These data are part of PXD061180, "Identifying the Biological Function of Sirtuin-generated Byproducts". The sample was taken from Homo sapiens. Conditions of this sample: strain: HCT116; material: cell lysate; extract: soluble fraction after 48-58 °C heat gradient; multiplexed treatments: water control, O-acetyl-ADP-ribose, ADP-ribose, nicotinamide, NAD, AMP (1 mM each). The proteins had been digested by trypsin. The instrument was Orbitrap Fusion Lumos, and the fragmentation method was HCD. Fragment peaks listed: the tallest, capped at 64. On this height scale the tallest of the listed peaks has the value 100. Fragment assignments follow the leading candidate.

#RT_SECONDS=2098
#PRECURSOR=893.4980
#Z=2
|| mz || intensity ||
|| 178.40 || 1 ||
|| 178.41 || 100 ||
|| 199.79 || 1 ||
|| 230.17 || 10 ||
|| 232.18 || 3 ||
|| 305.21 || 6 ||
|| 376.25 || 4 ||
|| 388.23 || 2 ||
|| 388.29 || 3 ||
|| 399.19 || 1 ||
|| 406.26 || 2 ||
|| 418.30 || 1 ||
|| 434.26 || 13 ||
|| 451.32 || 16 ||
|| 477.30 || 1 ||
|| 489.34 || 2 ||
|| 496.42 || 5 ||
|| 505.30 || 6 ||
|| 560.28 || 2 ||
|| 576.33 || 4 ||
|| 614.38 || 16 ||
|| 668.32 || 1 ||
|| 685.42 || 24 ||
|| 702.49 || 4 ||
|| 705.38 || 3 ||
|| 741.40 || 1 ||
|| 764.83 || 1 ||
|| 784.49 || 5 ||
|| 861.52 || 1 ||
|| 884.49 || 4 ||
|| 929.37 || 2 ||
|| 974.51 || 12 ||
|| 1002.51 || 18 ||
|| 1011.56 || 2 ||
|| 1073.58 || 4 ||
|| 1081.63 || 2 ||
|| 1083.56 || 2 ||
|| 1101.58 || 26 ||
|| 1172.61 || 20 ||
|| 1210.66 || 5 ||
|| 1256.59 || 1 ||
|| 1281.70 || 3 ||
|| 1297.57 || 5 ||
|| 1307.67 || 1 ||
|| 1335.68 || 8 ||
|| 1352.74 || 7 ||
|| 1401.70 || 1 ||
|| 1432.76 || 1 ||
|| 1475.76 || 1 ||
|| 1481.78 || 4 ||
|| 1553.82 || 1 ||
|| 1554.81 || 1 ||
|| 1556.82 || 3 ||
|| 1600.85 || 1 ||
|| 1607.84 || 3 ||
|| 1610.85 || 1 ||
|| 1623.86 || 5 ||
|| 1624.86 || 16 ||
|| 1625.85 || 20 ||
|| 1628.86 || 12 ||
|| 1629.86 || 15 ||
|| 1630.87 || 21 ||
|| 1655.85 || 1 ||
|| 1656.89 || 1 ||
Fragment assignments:
451.32 y(1) +K[+304.2071]
614.38 y(2) +Y
685.42 y(3) +A
784.49 y(4) +V
1081.63 y(7) +N[-17.0265]SL
1210.66 y(8) +E
1281.70 y(9) +A
1352.74 y(10) +A
434.26 b(1) +[+304.2071]-E
505.30 b(2) +A
576.33 b(3) +A
705.38 b(4) +E
1002.51 b(7) +N[-17.0265]SL
1101.58 b(8) +V
1172.61 b(9) +A
1335.68 b(10) +Y
1083.56 b(8)-H2O
406.26 a(1)
477.30 a(2)
974.51 a(7)
1073.58 a(8)
1307.67 a(10)
884.49 precursor-H2O++
305.21 cleaved tag
Best candidate: [+304.2071]-EAAEN[-17.0265]SLVAYK[+304.2071]
Match confidence: 70%
Runners-up: other, 30%